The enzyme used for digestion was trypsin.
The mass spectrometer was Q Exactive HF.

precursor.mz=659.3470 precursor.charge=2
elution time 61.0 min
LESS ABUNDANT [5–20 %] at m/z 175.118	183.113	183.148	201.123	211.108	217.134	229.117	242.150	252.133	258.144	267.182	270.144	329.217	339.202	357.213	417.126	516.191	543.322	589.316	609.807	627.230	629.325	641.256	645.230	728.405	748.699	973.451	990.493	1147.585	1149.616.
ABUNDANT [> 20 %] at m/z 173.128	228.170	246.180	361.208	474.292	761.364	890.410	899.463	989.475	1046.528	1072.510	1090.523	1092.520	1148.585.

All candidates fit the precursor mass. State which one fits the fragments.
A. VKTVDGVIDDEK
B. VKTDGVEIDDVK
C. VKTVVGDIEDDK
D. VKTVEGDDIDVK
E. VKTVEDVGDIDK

Answer: D
Matched fragment ions of the b and y series: 7 for A, 9 for B, 6 for C, 12 for D and 7 for E.

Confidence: 99%
Ions assigned:
m/z 246.180: y2
m/z 361.208: y3
m/z 474.292: y4
m/z 589.316: y5
m/z 761.364: y7
m/z 890.410: y8
m/z 989.475: y9
m/z 1090.523: y10
m/z 609.807: y11^2
m/z 228.170: b2
m/z 329.217: b3
m/z 1072.510: b10
m/z 173.128: int TV-28
m/z 183.113: int TV-18
m/z 201.123: int TV
m/z 211.108: int VE-18
m/z 229.117: int VE
m/z 417.126: int EGDD